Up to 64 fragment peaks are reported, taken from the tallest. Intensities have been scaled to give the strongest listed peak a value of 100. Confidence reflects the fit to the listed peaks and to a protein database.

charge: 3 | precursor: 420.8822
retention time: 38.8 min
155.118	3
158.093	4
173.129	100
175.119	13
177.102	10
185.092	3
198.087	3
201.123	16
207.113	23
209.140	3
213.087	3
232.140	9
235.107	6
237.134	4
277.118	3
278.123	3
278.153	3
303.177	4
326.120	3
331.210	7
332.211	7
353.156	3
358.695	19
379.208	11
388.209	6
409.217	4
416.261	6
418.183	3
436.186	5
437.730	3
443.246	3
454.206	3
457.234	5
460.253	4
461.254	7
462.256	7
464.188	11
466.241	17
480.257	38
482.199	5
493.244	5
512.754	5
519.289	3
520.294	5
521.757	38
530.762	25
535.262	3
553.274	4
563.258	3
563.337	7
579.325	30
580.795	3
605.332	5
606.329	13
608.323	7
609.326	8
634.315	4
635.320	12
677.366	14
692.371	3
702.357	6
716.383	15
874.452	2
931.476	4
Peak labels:
- y1 +R, 175.12
- y3 +GF, 379.21
- y4 +T, 480.26
- y5 +V, 579.33
- y6 +H, 716.38
- y6²⁺, 358.70
- y7²⁺ +T, 409.22
- y8 +G, 874.45
- y8²⁺, 437.73
- y9 +G, 931.48
- y9²⁺, 466.24
- y10²⁺ +E, 530.76
- b2 +TV, 201.12
- y1-NH3, 158.09
- y9-H2O²⁺, 457.23
- y10-H2O²⁺, 521.76
- a2, 173.13
- internal-HV-CO, 209.14
- internal-HV, 237.13
- internal-GGTH, 353.16
Best match: TVEGGTHVTGFR - 99%
Mods: none
Theoretical neutral mass: 1259.6258 Da
Precursor mass error: -0.9 ppm
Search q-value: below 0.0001
Neutral mass: 1259.625 Da
Stretches of unproven order: T1-V2, G10-F11

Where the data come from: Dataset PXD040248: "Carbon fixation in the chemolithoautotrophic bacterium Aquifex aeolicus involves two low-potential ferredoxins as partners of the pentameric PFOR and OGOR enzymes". In terms of species, the sample is from Aquifex aeolicus. Sample conditions: strain: VF5; material: cells; medium: SME mineral medium with thiosulfate under H2/CO2; time: late exponential phase; extract: total protein extract (5% SDS), S-Trap digestion. Proteolysis was carried out with trypsin. Fragmentation: HCD; instrument: Q Exactive.